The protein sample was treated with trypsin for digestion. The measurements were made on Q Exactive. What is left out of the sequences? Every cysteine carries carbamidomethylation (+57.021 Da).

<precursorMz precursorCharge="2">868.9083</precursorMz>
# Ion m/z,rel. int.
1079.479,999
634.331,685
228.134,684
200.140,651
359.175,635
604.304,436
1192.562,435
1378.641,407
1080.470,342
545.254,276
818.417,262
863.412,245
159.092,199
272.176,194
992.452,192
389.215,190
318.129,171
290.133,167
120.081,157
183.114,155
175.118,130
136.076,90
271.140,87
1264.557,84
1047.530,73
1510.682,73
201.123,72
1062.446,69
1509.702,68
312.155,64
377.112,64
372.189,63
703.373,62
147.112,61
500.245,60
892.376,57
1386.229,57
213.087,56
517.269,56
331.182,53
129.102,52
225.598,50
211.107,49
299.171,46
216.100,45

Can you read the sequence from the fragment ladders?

The precursor at m/z 868.9083 with charge 2+ has a neutral mass of 1735.802 Da.

y series, reading in from the C-terminus, initial value water plus a proton (19.018):
y1 147.112: +128.094 = K
y3 389.215: +242.103 = perhaps N + Q (order unknown)
y4 517.269: +128.054 = Q
y5 604.304: +87.035 = S
y6 703.373: +99.069 = V
y7 863.412: +160.039 = C(+57.02)
y8 992.452: +129.040 = E
y9 1079.479: +87.027 = S
y10 1192.562: +113.083 = L/I
y11 1378.641: +186.079 = W
From the final y ion to the whole peptide (MH+): 358.17 = a gap, not read here

From the N-terminus, the b series, with one proton (1.007) as its origin:
b2 228.134: +227.127 = perhaps A + R, or L/I + N, or Q + V (order unknown)
b3 359.175: +131.041 = M
b4 545.254: +186.079 = W

Result: [227.127 Da]MWLSECVSQ[242.103 Da]K, incomplete where a mass is shown. Each L may be isoleucine.

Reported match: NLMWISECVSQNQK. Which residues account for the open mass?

227.127 = NL (calculated 227.127)
242.103 = NQ (calculated 242.102)
Total: 1735.802 Da calculated, 1735.802 Da from the precursor.

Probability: 0.99
Peaks accounted for: 147.112: y1, 389.215: y3, 517.269: y4, 604.304: y5, 703.373: y6, 863.412: y7, 992.452: y8, 1079.479: y9, 1192.562: y10, 1378.641: y11, 228.134: b2, 359.175: b3, 545.254: b4, 129.102: y1-H2O, 372.189: y3-NH3, 500.245: y4-NH3, 1062.446: y9-NH3, 211.107: b2-NH3, 200.140: a2, 331.182: a3, 183.114: int(IS-H2O), 201.123: int(IS), 216.100: int(SQ), 290.133: int(MW-CO), 318.129: int(MW), 377.112: int(SEC), 159.092: Imm-W